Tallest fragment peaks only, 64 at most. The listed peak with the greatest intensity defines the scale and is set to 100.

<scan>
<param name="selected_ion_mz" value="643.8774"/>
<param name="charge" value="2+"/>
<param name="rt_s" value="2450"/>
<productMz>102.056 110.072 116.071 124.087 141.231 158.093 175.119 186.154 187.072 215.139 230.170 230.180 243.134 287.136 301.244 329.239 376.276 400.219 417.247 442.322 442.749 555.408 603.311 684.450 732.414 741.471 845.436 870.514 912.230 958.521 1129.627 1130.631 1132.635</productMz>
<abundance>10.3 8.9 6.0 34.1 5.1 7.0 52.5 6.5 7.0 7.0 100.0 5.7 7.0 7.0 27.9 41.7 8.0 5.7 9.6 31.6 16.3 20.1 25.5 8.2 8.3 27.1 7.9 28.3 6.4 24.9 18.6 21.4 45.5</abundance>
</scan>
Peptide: (tmt)-VILEGELER
Match confidence: firm
Modifications: a TMT 6/10/11-plex tag on the N-terminus
Molecular formula: C54[13C]4H100N13[15N]O18
Monoisotopic mass: 1285.7445 Da
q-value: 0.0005
Precursor neutral mass: 1285.740 Da
Order not shown by the fragments: L7-E8
Marked peaks: imm(E) (102.056), y1-NH3 (158.093), y1 (175.119), EG internal (187.072), LE-CO internal (215.139), whole tag (230.170), LE internal (243.134), y2-NH3 (287.136), a1 (301.244), b1 (329.239), y3-NH3 (400.219), y3 (417.247), b2 (442.322), b3 (555.408), y5 (603.311), b4 (684.450), b5 (741.471), y7 (845.436), b6 (870.514), y8 (958.521)

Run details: This one is from Danio rerio. Sample conditions: material: liver; time: 21 days exposure. Protease for the digest: trypsin. For these measurements the instrument was Q Exactive.